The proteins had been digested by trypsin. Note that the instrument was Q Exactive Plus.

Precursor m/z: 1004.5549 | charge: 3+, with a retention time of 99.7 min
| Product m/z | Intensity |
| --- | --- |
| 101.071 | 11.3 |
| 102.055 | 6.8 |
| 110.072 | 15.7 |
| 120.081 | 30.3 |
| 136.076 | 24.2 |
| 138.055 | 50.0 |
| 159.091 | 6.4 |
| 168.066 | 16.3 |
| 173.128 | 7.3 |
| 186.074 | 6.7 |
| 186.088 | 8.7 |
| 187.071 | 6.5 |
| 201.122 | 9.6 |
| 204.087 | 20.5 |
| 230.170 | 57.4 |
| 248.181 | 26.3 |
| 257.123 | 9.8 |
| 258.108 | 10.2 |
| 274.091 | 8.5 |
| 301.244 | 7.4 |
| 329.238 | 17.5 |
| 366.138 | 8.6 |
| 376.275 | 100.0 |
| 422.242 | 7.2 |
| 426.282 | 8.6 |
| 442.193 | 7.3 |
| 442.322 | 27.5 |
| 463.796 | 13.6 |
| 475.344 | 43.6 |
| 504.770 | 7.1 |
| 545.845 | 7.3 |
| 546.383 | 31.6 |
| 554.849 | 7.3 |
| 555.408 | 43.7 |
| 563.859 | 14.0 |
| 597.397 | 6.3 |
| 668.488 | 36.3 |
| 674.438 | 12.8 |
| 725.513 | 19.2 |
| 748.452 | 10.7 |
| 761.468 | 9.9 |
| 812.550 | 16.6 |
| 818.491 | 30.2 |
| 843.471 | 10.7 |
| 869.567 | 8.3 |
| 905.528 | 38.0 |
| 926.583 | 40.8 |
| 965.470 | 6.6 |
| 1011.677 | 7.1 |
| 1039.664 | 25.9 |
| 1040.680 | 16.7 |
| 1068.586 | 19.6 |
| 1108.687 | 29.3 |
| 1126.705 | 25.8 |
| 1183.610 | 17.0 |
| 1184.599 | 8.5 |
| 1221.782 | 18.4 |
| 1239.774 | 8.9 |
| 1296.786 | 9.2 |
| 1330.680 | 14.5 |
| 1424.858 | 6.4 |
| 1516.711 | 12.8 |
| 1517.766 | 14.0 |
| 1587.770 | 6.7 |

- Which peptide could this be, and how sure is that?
  [TMT6plex]-VLILGSGGLSIGQAGEFDYSGSQAVK[TMT6plex]
Probability: 0.99

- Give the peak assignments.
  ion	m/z
y1	376.275
y2	475.344
y3	546.383
y4	674.438
y5	761.468
y6	818.491
y7	905.528
y8	1068.586
y9	1183.610
y10	1330.680
y13	1587.770
b1	329.238
b2	442.322
b3	555.408
b4	668.488
b5	725.513
b6	812.550
b7	869.567
b8	926.583
b9	1039.664
b10	1126.705
b11	1239.774
b12	1296.786
b13	1424.858
b10-H2O	1108.687
b11-H2O	1221.782
a1	301.244
a9	1011.677
int. LS-CO	173.128
int. GQ	186.088
int. GE	187.071
int. LS	201.122
int. GQA	257.123
int. AGE	258.108
immonium Q	101.071
immonium E	102.055
immonium F	120.081
immonium Y	136.076
whole tag	230.170

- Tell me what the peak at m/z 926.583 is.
  The peak at m/z 926.583 is assigned to b8, which represents the first 8 residues (VLILGSGG), charge 1+.

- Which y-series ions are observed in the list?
  y1, y2, y3, y4, y5, y6, y7, y8, y9, y10 and y13.

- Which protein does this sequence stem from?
  Carbamoyl-phosphate synthase [ammonia], mitochondrial (CPS1, A0A8C0YY59), residues 457 to 482.